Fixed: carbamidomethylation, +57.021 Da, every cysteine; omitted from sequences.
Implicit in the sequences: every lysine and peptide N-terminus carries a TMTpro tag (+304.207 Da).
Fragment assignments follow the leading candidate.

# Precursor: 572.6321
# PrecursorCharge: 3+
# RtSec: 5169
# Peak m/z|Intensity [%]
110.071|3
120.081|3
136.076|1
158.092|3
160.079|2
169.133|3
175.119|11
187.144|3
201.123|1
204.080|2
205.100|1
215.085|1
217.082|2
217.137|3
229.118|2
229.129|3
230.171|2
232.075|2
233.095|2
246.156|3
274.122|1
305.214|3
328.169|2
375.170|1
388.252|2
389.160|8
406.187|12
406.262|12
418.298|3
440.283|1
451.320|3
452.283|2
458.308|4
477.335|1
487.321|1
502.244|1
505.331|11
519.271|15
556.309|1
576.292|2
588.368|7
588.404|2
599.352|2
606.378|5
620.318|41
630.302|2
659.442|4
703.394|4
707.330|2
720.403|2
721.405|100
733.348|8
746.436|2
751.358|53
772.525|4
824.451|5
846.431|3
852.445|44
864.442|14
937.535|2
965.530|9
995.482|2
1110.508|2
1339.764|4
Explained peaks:
175.12	y1 +R
246.16	y2 +A
406.19	y3 +C
519.27	y4 +I
620.32	y5 +T
751.36	y6 +M
864.44	y7 +L
995.48	y8 +M
1110.51	y9 +D
406.26	b1 +T
505.33	b2 +V
606.38	b3 +T
721.41	b4 +D
852.45	b5 +M
965.53	b6 +L
158.09	y1-17
229.13	y2-17
389.16	y3-17
502.24	y4-17
733.35	y6-18
846.43	y7-18
487.32	b2-18
588.37	b3-18
703.39	b4-18
477.34	a2
824.45	a5
937.54	a6
201.12	internal-VT
204.08	internal-CA-28
205.10	internal-MT-28
215.09	internal-MT-18
217.08	internal-TD
232.08	internal-CA
233.10	internal-MT
274.12	internal-IC
375.17	internal-TIC
305.21	intact tag
Best candidate: TVTDMLMTICAR (prob. 99%)
Molecular formula: C65[13C]7H127N17[15N]2O22S3
Calculated monoisotopic mass: 1714.8741 Da
Error: +0.2 ppm
Backbone bonds with an ion: 11 of 11
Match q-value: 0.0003
Source protein: Talin 1 (Tln1, G3V852)
Species: Rattus norvegicus
Order not shown by the fragments: none

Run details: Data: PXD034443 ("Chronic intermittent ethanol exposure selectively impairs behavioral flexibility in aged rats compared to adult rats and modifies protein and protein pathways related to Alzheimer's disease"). The sample material stems from Rattus norvegicus. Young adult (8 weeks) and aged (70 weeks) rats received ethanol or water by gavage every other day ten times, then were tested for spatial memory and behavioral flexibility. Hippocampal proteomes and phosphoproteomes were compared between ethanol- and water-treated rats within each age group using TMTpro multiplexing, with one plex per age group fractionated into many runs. Digestion was done with trypsin. MS/MS acquired on Q Exactive HF.